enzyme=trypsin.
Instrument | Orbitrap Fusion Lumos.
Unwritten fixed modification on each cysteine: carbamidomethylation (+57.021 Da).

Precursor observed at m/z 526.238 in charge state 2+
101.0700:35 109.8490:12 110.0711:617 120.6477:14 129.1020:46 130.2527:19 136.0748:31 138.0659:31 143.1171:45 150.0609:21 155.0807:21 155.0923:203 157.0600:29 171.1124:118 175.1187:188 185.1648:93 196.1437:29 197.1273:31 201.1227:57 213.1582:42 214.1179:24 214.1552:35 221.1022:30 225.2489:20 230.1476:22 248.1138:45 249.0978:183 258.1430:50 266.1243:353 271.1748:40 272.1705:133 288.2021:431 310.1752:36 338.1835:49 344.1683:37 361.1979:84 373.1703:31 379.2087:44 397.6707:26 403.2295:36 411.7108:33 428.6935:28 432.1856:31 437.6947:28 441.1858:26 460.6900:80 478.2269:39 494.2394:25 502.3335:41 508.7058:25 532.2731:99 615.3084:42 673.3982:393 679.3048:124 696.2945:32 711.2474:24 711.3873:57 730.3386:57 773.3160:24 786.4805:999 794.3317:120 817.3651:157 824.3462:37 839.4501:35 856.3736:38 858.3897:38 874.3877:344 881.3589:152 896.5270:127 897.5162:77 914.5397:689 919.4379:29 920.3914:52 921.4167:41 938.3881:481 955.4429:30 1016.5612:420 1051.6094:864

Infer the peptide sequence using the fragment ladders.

The precursor at m/z 526.238 with charge 2+ has a neutral mass of 1050.461 Da.

Reading the y ions from the C-terminus, with water plus a proton (19.018) as the start:
y1 175.1187: +156.1009 = R
y2 288.2021: +113.0834 = L/I
y3 403.2295: +115.0274 = D
y4 532.2731: +129.0436 = E
y5 679.3048: +147.0317 = M(+15.99)
y6 794.3317: +115.0269 = D
y7 881.3589: +87.0272 = S
y8 938.3881: +57.0292 = G
Whole peptide (MH+) minus the last y ion: 113.08 = L/I

b fragments, read from the N-terminus, starting with one proton (1.007):
b2 171.1124: +170.1051 = a gap that could be A + V, or G + L/I
b3 258.1430: +87.0306 = S
b4 373.1703: +115.0273 = D

The matched peptide reads LGSDM(ox)EDLR and has a calculated mass of 1050.465 Da. Caveat: nothing in these steps tells L from I.

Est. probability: 0.99
Assignments:
  143.1171 a2
  171.1124 b2
  175.1187 y1
  230.1476 a3
  258.1430 b3
  271.1748 y2-NH3
  288.2021 y2
  373.1703 b4
  397.6707 y6^2
  403.2295 y3
  432.1856 y7-H2O^2
  441.1858 y7^2
  460.6900 y8-H2O^2
  494.2394 prec-CH4SO^2
  532.2731 y4
  615.3084 y5-CH4SO
  679.3048 y5
  730.3386 y6-CH4SO
  794.3317 y6
  817.3651 y7-CH4SO
  874.3877 y8-CH4SO
  881.3589 y7
  938.3881 y8